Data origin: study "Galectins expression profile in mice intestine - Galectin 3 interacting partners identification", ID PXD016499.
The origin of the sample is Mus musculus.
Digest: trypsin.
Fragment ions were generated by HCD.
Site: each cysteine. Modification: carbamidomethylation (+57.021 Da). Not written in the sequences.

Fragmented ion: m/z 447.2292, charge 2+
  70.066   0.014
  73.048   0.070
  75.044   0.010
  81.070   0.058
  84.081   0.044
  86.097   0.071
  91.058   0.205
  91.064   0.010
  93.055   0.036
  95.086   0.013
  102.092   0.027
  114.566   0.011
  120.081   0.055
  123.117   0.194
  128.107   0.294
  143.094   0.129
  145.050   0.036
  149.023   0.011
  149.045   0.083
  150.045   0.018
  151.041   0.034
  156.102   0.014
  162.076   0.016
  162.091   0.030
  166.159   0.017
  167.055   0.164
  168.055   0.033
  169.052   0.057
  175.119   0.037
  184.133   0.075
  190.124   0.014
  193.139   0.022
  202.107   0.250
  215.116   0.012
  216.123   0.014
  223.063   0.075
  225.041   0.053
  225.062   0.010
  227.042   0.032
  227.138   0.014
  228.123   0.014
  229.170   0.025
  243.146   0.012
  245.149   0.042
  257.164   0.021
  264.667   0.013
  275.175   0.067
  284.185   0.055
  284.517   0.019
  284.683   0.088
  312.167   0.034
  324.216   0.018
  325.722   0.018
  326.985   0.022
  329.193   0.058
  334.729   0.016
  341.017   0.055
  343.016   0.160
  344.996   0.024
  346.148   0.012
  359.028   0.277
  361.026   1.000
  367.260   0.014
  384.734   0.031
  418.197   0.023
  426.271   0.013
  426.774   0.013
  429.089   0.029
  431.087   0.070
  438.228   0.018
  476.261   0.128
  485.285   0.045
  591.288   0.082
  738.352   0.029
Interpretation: [Acetyl]-LFDFPGR 75%
Peak annotations: 70.066 -> imm(P), 86.097 -> imm(L/I), 120.081 -> imm(F), 128.107 -> a1, 156.102 -> b1, 175.119 -> y1, 215.116 -> y2-NH3, 275.175 -> a2, 312.167 -> y3-NH3, 329.193 -> y3, 418.197 -> b3, 438.228 -> precursor-H2O^2, 476.261 -> y4, 591.288 -> y5, 738.352 -> y6